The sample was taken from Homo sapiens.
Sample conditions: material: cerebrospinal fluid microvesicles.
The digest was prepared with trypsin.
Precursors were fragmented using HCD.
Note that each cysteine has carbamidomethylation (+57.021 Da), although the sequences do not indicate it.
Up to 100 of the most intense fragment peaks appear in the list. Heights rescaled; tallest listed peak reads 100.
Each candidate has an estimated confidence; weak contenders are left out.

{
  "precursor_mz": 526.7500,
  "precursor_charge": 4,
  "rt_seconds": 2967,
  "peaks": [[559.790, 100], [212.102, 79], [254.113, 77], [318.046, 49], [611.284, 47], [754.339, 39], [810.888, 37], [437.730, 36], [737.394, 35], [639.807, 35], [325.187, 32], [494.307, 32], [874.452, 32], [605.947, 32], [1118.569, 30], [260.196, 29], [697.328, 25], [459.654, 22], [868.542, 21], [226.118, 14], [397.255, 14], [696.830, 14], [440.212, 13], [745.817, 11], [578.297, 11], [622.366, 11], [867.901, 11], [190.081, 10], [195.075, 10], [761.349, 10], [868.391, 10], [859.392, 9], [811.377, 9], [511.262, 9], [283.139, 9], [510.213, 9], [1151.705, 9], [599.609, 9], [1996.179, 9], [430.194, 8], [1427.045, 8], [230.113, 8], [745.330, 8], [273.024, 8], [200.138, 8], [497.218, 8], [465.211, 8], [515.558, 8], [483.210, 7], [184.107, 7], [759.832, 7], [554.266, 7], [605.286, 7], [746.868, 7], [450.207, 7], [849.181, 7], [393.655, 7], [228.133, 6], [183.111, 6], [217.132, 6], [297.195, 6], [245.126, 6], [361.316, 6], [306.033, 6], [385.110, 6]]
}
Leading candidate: [Carbamyl]-TQPNLDNCPFHDQPHLK
Reliability: 99%
Runners-up: -
Modifications: carbamylation on the N-terminus
Formula: C90H134N28O29S
From protein: Cystatin-C (CST3, P01034)
Location: 102-118
Species: Homo sapiens
Precursor neutral mass: 2102.971 Da
What each peak is: y9(2+) at 559.790, int(PN) at 212.102, y15(3+) at 611.284, y12(2+) at 754.339, y13(2+) at 810.888, y7(2+) at 437.730, y6 at 737.394, y10(2+) at 639.807, int(PNL) at 325.187, y4 at 494.307, y7 at 874.452, y9 at 1118.569, y2 at 260.196, int(QP) at 226.118, y3 at 397.255, y11(2+) at 696.830, int(PNLD) at 440.212, y12-17(2+) at 745.817, y5 at 622.366, y14(2+) at 867.901, y14-17(2+) at 859.392, y8(2+) at 511.262, y12-18(2+) at 745.330, int(NL-28) at 200.138, int(PN-28) at 184.107, int(NL) at 228.133, a2 at 245.126